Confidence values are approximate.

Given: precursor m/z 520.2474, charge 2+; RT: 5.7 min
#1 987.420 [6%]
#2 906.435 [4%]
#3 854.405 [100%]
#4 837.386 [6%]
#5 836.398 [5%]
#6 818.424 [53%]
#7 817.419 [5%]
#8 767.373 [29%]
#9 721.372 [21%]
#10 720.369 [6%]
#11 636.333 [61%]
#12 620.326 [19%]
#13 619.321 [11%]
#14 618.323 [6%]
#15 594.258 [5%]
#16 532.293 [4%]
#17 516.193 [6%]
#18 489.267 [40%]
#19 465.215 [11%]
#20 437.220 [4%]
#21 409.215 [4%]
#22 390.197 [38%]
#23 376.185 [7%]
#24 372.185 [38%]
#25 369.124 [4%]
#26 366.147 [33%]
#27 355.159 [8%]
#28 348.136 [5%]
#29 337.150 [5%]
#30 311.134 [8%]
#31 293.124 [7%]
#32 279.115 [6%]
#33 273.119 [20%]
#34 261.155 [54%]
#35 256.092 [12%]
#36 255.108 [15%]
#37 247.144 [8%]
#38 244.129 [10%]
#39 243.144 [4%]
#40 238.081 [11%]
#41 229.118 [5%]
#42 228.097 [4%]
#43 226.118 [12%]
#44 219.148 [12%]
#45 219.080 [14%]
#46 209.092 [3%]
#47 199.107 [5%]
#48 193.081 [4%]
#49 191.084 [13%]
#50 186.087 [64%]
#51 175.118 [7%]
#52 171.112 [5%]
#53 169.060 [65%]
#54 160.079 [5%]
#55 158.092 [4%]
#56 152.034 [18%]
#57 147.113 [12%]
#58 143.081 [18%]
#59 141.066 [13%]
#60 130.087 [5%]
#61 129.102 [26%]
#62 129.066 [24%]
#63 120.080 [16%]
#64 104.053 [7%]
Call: GQSMFVENK
Conf.: near certain
PTMs: none
Elemental formula: C44H70N12O15S
Cleavages seen: 7 of 8
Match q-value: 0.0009
Observed mass: 1038.480 Da
Stretches of unproven order: G1-Q2
Peaks accounted for:
854.405: y7
169.060: b2-NH3
186.087: b2
636.333: y5
261.155: y2
489.267: y4
372.185: y3-H2O
390.197: y3
366.147: SMF internal
767.373: y6
129.102: y1-H2O
273.119: b3
120.080: Imm-F
255.108: b3-H2O
219.080: SM internal
191.084: SM-CO internal
219.148: FV-CO internal
256.092: b3-NH3
147.113: y1
465.215: SMFV internal
244.129: y2-NH3
247.144: FV internal
104.053: Imm-M
376.185: FVE internal
618.323: y5-H2O
837.386: y7-NH3
279.115: MF internal
836.398: y7-H2O
229.118: VE internal
130.087: y1-NH3
348.136: SMF-H2O internal
158.092: a2
243.144: y2-H2O

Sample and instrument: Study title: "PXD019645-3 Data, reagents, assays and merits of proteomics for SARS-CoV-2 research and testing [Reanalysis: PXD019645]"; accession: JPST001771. Conditions of this sample: material: cells. Protease for the digest: trypsin. These spectra were measured on Orbitrap Fusion Lumos.